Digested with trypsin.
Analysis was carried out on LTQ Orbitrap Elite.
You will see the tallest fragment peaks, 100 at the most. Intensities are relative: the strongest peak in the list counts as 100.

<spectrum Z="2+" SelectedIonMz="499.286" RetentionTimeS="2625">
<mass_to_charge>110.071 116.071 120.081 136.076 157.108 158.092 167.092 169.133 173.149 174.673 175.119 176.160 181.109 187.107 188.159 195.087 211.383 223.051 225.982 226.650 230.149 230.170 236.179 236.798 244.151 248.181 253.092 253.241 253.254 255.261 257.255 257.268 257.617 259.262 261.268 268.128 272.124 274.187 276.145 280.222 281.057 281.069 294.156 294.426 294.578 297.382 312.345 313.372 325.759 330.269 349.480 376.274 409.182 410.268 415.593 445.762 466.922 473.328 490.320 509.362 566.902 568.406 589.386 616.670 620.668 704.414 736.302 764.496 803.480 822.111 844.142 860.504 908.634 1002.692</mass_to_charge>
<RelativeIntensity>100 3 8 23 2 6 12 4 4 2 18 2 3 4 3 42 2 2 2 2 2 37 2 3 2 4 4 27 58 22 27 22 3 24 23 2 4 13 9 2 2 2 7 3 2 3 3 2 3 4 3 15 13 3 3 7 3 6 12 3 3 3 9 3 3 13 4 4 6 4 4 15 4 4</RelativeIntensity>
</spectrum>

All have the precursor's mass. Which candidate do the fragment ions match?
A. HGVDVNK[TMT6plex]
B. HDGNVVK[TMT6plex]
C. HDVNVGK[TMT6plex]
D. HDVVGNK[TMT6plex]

Option A: HGVDVNK[TMT6plex].

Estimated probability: 99%
Fragment annotation: imm(H) 110.071, a_2 167.092, b_2 195.087, whole tag 230.170, internal GVD 272.124, b_3-H2O 276.145, b_3 294.156, y_1 376.274, b_4 409.182, y_2 490.320, y_3 589.386, y_4 704.414, y_5 803.480, y_6 860.504